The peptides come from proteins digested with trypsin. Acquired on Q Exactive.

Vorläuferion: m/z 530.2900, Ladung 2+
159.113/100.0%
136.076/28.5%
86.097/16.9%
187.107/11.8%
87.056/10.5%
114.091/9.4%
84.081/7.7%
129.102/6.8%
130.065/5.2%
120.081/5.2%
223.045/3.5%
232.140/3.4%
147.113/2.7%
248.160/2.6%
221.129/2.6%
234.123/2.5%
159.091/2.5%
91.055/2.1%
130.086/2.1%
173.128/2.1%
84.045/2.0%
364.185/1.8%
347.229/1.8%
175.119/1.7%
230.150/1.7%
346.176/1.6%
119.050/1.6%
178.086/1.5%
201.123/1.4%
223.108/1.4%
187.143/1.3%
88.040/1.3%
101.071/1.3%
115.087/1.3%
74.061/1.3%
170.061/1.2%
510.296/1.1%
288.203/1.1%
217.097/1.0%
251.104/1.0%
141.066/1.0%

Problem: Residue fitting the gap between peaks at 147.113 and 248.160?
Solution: That is a gap of 101.047, so it matches threonine (T) (residue mass 101.048).

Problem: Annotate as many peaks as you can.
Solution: y1 at 147.113 | y2 at 248.160 | y3 at 347.229 | y4 at 510.296 | b2 at 187.107 | y1-H2O at 129.102 | y1-NH3 at 130.086 | y2-H2O at 230.150 | a2 at 159.113 | SL-CO internal at 173.128 | SL internal at 201.123 | YS-CO internal at 223.108 | YS internal at 251.104 | YSL-H2O internal at 346.176 | YSL internal at 364.185 | imm T at 74.061 | imm K-NH3 at 84.081 | imm L/I at 86.097 | imm Y at 136.076

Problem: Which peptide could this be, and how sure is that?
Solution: SVYSLYVTK
Probability: 0.99

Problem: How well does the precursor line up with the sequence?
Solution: The error is +0.6 ppm, given a calculated m/z of 530.2897.

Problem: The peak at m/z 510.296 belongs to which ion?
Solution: Peak at m/z 510.296, assigned y4: the last 4 residues (YVTK), charge 1+.

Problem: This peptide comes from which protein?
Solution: Uncharacterized protein (BG04_5551, A0A0B6ASL9), residues 134 to 142.